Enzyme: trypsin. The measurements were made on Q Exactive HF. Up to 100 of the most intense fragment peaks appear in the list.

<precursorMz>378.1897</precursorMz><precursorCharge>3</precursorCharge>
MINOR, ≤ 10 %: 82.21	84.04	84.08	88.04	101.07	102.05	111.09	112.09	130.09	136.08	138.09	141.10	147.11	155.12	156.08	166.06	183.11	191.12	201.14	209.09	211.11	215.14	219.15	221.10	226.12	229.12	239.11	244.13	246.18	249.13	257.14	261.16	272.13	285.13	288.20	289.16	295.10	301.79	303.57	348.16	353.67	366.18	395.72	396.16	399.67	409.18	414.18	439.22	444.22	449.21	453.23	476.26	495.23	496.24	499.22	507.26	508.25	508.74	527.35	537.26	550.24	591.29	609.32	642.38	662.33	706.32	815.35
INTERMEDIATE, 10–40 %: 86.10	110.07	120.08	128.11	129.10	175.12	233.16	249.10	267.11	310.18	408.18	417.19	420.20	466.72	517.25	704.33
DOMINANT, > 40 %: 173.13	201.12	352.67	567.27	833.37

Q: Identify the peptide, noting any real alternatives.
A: VTVEHFMNR - confident, 99%

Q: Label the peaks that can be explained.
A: y1 at 175.12; y2 at 289.16; y3 at 420.20; y4 at 567.27; y5 at 704.33; y5++ at 352.67; y6 at 833.37; y6++ at 417.19; y7++ at 466.72; y8++ at 517.25; b2 at 201.12; y2-NH3 at 272.13; y4-NH3 at 550.24; y6-H2O at 815.35; y6-H2O++ at 408.18; y8-NH3++ at 508.74; b2-H2O at 183.11; a2 at 173.13; int(VE-H2O) at 211.11; int(VE) at 229.12; int(EH-CO) at 239.11; int(EH-H2O) at 249.10; int(HF-CO) at 257.14; int(EH) at 267.11; int(HF) at 285.13; int(VEH) at 366.18; int(EHF-H2O) at 396.16; int(EHF) at 414.18; immonium E-H2O at 84.04; immonium E at 102.05; immonium H at 110.07; immonium R-NH3 at 112.09; immonium F at 120.08